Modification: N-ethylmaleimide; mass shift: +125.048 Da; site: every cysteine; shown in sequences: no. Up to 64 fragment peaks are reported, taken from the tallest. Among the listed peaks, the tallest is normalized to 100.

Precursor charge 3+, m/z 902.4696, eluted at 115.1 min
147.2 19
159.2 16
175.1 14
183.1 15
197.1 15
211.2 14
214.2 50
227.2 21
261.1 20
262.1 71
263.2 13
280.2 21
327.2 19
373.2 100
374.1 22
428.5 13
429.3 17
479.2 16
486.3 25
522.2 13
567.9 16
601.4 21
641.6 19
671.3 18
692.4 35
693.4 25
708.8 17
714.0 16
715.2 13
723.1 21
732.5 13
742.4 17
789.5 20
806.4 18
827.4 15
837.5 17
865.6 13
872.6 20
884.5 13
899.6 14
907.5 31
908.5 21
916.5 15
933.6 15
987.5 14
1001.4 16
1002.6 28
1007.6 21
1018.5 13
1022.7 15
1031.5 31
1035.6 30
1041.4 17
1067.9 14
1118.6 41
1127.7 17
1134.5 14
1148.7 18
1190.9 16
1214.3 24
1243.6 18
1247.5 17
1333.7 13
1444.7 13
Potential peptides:
#1 EKLEAYQHLFYLLQTNPTYLAK, carrying a sodium ion in place of a proton (+21.982 Da) at an undetermined site (confidence 0.90)
Explained peaks: 147.2 is y1, 197.1 is b3++, 262.1 is b4++ or b2-H2O, 280.2 is b2, 522.2 is b4, 567.9 is b9++, 641.6 is b10++, 692.4 is y6, 714.0 is b11-H2O++, 723.1 is b11++, 789.5 is y7-NH3, 806.4 is y7, 884.5 is b7, 907.5 is y8, 908.5 is y8 isotope, 1007.6 is b16++, 1035.6 is y9, 1134.5 is b9, 1148.7 is y10, 1444.7 is b11

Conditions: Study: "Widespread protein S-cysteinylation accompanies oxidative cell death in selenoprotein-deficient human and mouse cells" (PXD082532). Organisms in this study: Homo sapiens and Mus musculus. Sample conditions: extract: in-gel tryptic digest. Digestion enzyme: trypsin. How were the spectra acquired? On Orbitrap Fusion Lumos, using HCD. Fragments were measured at unit resolution, so match them within 0.5 m/z.